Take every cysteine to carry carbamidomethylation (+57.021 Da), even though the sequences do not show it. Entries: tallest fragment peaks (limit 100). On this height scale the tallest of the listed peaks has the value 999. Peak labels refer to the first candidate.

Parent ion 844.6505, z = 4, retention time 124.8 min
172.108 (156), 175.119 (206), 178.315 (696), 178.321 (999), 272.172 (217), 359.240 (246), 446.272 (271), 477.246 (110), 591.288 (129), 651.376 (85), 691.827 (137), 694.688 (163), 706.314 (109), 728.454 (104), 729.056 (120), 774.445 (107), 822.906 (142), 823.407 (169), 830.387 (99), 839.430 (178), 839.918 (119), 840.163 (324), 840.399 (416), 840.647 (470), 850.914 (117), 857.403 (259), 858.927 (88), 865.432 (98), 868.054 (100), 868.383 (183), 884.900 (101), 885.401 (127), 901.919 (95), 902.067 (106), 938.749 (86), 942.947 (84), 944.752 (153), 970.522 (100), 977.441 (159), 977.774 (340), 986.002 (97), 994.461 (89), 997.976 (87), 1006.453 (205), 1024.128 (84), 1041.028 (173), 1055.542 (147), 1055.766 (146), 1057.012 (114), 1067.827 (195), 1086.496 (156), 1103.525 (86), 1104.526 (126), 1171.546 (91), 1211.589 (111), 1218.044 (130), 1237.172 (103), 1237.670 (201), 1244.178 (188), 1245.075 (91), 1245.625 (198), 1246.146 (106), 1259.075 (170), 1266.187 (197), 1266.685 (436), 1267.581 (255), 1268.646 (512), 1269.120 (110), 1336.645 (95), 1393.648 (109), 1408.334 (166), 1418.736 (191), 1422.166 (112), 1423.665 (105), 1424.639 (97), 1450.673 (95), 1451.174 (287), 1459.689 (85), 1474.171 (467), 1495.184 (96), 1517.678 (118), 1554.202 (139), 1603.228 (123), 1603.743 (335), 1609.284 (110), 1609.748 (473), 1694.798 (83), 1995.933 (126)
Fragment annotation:
* 175.119 = y1 +R
* 359.240 = y3 +AL
* 446.272 = y4 +S
* 774.445 = y7 +TQV
* 997.976 = z18^2+
* 1103.525 = z20^2+ +NP
* 1393.648 = z25^2+
* 1422.166 = z26^2+ +G
* 1450.673 = z27^2+ +G
* 172.108 = c2 +GP
* 477.246 = c5 +FAS
* 591.288 = c7 +GG
* 706.314 = c8 +D
* 1171.546 = c12
* 691.827 = c14^2+ +NP
* 857.403 = c17^2+ +APY
* 1086.496 = c21^2+
* 1424.639 = c27^2+
* 1474.171 = c28^2+ +V
* 1517.678 = c29^2+ +S
* 1609.748 = c31^2+ +AL
* 1451.174 = z27^2+ iso1
Best hit: GPFASGGDHNTLNPAPYSWGQDFNATQVSALR (90%)
Molecular formula: C149H215N43O48 | Theoretical neutral mass: 3374.5705 Da | Share of listed intensity explained: 24% | Bonds covered: 14 of 31 | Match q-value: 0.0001 | Measured neutral mass: 3374.573 Da | Order not shown by the fragments: G1-P2, F3-S5, H9-L12, N13-P14, A15-Y17, S18-Q21, D22-A25, T26-Q27, A30-L31

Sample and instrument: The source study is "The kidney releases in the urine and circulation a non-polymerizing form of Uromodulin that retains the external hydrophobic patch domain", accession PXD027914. The sample: organism: Homo sapiens; method: Orbitrap Fusion Lumos, trypsin digest, EThcD. Proteins were digested with trypsin. Precursors were fragmented using EThcD.